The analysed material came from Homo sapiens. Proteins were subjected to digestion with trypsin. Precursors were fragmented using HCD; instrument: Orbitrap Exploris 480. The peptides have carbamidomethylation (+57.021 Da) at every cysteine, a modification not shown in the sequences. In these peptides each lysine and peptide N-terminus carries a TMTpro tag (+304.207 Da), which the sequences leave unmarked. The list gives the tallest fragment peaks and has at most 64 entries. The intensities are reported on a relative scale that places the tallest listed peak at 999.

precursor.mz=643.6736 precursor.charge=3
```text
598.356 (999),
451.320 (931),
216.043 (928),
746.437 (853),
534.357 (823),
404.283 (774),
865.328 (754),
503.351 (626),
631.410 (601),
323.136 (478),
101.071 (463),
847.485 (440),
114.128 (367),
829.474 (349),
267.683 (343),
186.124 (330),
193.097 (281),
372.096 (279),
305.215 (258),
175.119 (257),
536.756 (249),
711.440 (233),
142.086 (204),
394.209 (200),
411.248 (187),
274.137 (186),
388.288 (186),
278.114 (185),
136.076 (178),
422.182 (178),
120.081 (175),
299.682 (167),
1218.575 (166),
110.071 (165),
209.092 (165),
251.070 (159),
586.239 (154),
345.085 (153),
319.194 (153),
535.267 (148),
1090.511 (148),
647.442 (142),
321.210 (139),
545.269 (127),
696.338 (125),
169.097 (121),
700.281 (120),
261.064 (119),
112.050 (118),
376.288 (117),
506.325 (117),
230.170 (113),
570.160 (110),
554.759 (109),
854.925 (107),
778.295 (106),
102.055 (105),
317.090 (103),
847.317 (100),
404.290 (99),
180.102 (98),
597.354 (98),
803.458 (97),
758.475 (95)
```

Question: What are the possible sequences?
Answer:
#1 VVQDTY[Phospho]QIM[Oxidation]K (prob. 99%)

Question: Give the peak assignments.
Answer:
immonium Q 101.07
immonium Y 136.08
immonium Y(ph) 216.04
y2-CH4SO 2+ 267.68
y2 2+ 299.68
tag ion 305.22
a1 376.29
b1 404.28
y1 451.32
b2 503.35
y2-CH4SO 534.36
y2 598.36
b3 631.41
y3-CH4SO 647.44
y3 711.44
b4 746.44
b5-H2O 829.47
b5 847.49
b6 1090.51
b7 1218.58

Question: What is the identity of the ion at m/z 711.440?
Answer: m/z 711.440 = y3; the last 3 residues (IMK), charge 1+.

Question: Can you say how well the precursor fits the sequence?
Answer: Calculated m/z: 643.6731; error: +0.7 ppm.